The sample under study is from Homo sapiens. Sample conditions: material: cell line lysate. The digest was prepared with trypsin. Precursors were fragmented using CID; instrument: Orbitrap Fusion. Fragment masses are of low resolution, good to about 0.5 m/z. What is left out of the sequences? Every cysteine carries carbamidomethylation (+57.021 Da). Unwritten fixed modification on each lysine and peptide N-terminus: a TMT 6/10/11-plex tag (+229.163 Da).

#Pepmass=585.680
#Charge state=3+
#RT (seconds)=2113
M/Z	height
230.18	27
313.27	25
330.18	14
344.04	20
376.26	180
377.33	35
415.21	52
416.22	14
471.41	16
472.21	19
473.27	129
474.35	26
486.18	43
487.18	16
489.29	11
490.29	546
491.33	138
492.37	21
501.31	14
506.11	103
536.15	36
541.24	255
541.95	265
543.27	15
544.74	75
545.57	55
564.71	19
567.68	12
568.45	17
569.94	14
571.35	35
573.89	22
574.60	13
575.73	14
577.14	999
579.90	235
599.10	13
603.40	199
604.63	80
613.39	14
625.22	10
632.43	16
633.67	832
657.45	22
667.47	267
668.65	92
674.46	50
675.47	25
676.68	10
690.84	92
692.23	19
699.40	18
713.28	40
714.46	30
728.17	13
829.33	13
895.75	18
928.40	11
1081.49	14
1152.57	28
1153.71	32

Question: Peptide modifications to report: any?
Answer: No modifications to list.

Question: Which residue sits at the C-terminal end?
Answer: K, lysine.

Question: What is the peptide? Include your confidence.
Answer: QLPVPMDAALNK
Reliability: firm, 99%

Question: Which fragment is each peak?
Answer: 577.14 is b9++, 633.67 is b10++, 490.29 is y2+, 667.47 is b4+, 541.24 is b8++, 579.90 is prec-H2O+++, 603.40 is y3+, 376.26 is y1+, 491.33 is y2+ M+1, 473.27 is y2-NH3+, 506.11 is b7++, 668.65 is b4+ M+1, 544.74 is y8++, 674.46 is y4+, 377.33 is y1+ M+1, 1152.57 is b9+, 474.35 is y2-NH3+ M+1, 675.47 is y4+ M+1, 657.45 is y4-NH3+

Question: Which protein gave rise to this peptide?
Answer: Ubiquitin carboxyl-terminal hydrolase 5 (USP5, P45974), residues 488 to 499.